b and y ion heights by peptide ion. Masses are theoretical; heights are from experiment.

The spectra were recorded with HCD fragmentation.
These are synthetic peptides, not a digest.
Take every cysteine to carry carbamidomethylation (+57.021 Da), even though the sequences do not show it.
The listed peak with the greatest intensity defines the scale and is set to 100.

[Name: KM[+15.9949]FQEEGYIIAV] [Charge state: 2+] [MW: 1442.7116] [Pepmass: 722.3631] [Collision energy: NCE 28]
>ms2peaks
118.0863: 6.0 "y1"; 189.1234: 31.0 "y2"; 276.1376: 2.0 "b2"; 302.2074: 7.0 "y3"; 433.6893: 4.0 "b7 2+"; 515.2209: 19.0 "b8 2+";
551.2646: 2.0 "b4"; 571.7630: 17.0 "b9 2+"; 628.3050: 4.0 "b10 2+"; 680.3073: 3.0 "b5"; 809.3498: 5.0 "b6"; 866.3713: 16.0 "b7";
1029.4346: 76.0 "b8"; 1142.5187: 100.0 "b9"; 1255.6028: 17.0 "b10"; 1326.6399: 2.0 "b11"
//

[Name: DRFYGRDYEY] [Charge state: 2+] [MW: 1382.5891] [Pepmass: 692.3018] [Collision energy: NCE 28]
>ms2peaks
182.0812: 8.0 "y1"; 272.1353: 4.0 "b2"; 398.1985: 7.0 "b6 2+"; 455.7119: 36.0 "b7 2+"; 537.2436: 2.0 "b8 2+"; 582.2671: 1.0 "b4";
601.7649: 18.0 "b9 2+"; 634.7884: 100.0 "y9 2+"; 639.2885: 2.0 "b5"; 802.3366: 6.0 "y6"; 965.4000: 6.0 "y7"; 1112.4684: 13.0 "y8"
//

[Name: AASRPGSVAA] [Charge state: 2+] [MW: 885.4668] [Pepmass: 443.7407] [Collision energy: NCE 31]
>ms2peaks
143.0815: 14.0 "b2"; 161.0921: 53.0 "y2"; 230.1135: 1.0 "b3"; 314.1641: 6.0 "b7 2+"; 363.6983: 10.0 "b8 2+"; 386.2146: 17.0 "b4";
399.2169: 3.0 "b9 2+"; 501.2667: 4.0 "y6"; 540.2889: 3.0 "b6"; 627.3209: 68.0 "b7"; 657.3679: 3.0 "y7"; 726.3893: 100.0 "b8";
744.3999: 35.0 "y8"; 797.4265: 19.0 "b9"; 815.4370: 8.0 "y9"
//